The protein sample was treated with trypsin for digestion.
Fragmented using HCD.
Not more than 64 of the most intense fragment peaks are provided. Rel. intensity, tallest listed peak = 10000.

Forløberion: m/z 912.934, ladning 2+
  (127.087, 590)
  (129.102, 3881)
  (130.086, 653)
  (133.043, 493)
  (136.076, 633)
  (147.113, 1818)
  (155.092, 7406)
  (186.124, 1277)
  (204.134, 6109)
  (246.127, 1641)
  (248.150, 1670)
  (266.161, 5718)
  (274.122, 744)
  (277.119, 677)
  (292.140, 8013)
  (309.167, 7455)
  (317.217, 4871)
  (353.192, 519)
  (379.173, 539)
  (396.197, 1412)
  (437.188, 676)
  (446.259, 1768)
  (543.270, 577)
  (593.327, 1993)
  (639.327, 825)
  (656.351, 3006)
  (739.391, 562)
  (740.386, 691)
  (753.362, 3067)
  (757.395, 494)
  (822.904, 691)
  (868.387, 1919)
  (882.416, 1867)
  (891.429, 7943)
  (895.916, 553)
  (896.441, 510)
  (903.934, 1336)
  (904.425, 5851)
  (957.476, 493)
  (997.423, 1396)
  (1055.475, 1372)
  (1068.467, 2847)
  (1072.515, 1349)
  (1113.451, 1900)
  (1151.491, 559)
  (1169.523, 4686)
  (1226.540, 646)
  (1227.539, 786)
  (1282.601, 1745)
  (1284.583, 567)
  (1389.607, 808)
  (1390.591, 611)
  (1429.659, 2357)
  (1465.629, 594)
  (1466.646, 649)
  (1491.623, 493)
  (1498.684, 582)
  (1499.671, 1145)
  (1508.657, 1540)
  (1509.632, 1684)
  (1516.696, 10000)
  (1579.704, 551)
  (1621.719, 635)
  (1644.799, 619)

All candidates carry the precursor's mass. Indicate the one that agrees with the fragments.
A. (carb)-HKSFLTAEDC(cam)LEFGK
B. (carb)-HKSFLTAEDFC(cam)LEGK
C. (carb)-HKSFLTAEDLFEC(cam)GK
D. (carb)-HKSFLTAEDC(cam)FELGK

Select D ((carb)-HKSFLTAEDC(cam)FELGK).

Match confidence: very strong
Assigned peaks:
129.10 y1-H2O
130.09 y1-NH3
133.04 Imm-C(cam)
147.11 y1
186.12 y2-H2O
204.13 y2
277.12 internal-FE
292.14 b2-NH3
309.17 b2
317.22 y3
379.17 b3-NH3
396.20 b3
446.26 y4
543.27 b4
593.33 y5
639.33 b5-NH3
656.35 b5
739.39 b6-H2O
740.39 b6-NH3
753.36 y6
757.40 b6
822.90 y14^2
868.39 y7
903.93 p-H2O^2
904.43 p-NH3^2
957.48 b8
997.42 y8
1055.48 b9-NH3
1068.47 y9
1072.52 b9
1151.49 y10-H2O
1169.52 y10
1282.60 y11
1429.66 y12
1491.62 b12-NH3
1498.68 y13-H2O
1499.67 y13-NH3
1508.66 b12
1516.70 y13
1621.72 b13
1644.80 y14